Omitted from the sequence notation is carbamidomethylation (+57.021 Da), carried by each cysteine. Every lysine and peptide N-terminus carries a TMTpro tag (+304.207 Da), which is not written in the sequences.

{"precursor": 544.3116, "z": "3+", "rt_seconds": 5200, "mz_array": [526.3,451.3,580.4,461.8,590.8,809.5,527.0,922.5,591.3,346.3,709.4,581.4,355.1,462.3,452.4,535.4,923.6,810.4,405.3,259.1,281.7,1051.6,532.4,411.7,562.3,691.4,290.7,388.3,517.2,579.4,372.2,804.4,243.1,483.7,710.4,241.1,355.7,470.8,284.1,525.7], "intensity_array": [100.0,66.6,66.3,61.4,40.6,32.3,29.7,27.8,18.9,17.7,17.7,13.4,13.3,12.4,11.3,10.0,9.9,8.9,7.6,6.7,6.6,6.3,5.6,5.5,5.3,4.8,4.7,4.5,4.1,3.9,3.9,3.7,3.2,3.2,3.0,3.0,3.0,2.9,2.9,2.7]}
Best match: FLDELEEK
Reliability: 0.99
Mods: only the fixed ones
Molecular formula: C62[13C]14H121N11[15N]4O23
Error: +1.2 ppm
Cleavages seen: 4 of 7
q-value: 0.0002
Precursor neutral mass: 1629.913 Da
Stretches of unproven order: F1-E4
Peak labels: 290.7 [y2++]; 355.1 [y3++]; 405.3 [b4++]; 411.7 [y4++]; 451.3 [y1]; 452.4 [y1 iso1]; 461.8 [b5++]; 526.3 [b6++]; 562.3 [y2-H2O]; 580.4 [y2]; 581.4 [y2 iso1]; 590.8 [b7++ or y7++]; 691.4 [y3-H2O]; 709.4 [y3]; 710.4 [y3 iso1]; 809.5 [b4]; 810.4 [b4 iso1]; 922.5 [b5]; 923.6 [b5 iso1]; 1051.6 [b6]

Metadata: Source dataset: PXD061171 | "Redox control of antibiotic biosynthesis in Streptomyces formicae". Sample organism: Streptomyces formicae. Experimental condition: material: whole-cell biomass; medium: SFM agar; time: 5 days growth. The protease here was trypsin. Acquisition: CID on Orbitrap Eclipse. Fragment masses are of low resolution, good to about 0.5 m/z.